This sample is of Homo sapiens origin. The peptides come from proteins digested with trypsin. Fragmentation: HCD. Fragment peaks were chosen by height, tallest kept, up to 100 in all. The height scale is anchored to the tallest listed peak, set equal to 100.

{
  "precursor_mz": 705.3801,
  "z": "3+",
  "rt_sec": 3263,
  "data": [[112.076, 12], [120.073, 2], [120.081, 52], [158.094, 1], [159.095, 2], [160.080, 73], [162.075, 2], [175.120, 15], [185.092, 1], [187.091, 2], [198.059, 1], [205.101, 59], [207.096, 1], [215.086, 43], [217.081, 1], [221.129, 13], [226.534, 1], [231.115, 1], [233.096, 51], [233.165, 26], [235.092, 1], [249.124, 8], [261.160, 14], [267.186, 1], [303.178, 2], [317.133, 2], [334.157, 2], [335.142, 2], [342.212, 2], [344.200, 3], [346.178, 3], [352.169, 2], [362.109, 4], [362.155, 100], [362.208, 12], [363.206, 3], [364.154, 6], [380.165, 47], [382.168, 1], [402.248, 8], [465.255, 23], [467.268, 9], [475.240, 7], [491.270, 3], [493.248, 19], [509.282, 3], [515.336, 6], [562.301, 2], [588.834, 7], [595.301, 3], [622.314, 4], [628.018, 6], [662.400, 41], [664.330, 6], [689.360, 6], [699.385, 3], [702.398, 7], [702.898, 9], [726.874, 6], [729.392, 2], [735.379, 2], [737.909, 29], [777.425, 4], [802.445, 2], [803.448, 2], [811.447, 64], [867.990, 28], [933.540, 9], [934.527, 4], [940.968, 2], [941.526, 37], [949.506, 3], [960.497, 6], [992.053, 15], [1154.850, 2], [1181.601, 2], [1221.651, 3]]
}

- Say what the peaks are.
  120.08 [imm. F], 158.09 [y1-17], 175.12 [y1], 205.10 [a2], 215.09 [b2-18], 221.13 [internal-TF-28], 231.12 [internal-TF-18], 233.10 [b2], 233.17 [internal-FL-28], 249.12 [internal-TF], 261.16 [internal-FL], 303.18 [y2], 344.20 [internal-TFL-18], 352.17 [a3], 362.16 [b3-18], 362.21 [internal-TFL], 380.17 [b3], 402.25 [y3], 465.26 [a4], 467.27 [y7(2+)], 475.24 [b4-18], 493.25 [b4], 509.28 [internal-TFLF], 515.34 [y4], 588.83 [y9(2+)], 622.31 [b5-18], 628.02 [y15(3+)], 662.40 [y5], 699.39 [precursor-18(3+)], 702.40 [y11(2+)], 702.90 [y11(2+) iso1], 726.87 [b12(2+)], 729.39 [y12-17(2+)], 737.91 [y12(2+)], 777.43 [y6], 802.45 [y13-18(2+)], 811.45 [y13(2+)], 867.99 [y14(2+)], 933.54 [y7], 941.53 [y15(2+)], 992.05 [y16(2+)], 1181.60 [b10]

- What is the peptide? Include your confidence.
  MTFLFANLKDRDFLVQR [high]